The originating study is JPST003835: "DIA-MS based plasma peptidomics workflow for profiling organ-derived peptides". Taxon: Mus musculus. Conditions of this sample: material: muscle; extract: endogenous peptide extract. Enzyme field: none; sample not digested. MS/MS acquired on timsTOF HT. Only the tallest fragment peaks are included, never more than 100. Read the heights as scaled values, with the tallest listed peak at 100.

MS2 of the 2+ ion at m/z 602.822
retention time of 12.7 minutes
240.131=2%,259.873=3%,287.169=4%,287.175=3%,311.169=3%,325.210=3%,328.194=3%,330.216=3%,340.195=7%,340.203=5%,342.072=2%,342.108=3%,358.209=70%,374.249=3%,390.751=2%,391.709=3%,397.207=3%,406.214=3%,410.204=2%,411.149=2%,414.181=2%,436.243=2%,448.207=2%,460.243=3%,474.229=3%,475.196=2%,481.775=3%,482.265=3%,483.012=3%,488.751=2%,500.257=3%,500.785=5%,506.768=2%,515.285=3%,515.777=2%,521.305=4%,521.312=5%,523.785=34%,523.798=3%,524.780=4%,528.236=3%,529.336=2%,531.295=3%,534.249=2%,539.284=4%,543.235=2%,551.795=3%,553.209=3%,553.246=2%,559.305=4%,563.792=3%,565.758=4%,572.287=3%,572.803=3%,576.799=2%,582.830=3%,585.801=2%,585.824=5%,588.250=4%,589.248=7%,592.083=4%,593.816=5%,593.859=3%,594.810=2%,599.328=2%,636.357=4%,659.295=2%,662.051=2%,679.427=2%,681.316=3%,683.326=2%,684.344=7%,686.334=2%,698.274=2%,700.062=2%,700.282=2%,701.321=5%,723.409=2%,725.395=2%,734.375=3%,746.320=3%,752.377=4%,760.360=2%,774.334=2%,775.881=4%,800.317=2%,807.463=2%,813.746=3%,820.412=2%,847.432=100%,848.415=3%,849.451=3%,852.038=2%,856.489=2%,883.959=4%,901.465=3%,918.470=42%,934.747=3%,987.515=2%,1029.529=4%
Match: SAKAPNDFNLK [0.99]
Mods: none | Chemical formula: C53H85N15O17 | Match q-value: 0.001 | Neutral mass: 1203.629 Da | Order not fixed by the main ion series: P5-D7, F8-K11
Annotation: y4+ (521.305), y7+ (847.432), y8+ (918.470), y9++ (523.785), y10++ (559.305), b3+ (287.169), b4+ (358.209), y9-NH3+ (1029.529), b4-H2O+ (340.195), a4+ (330.216), precursor-H2O++ (593.816), internal PNDFNL (701.321)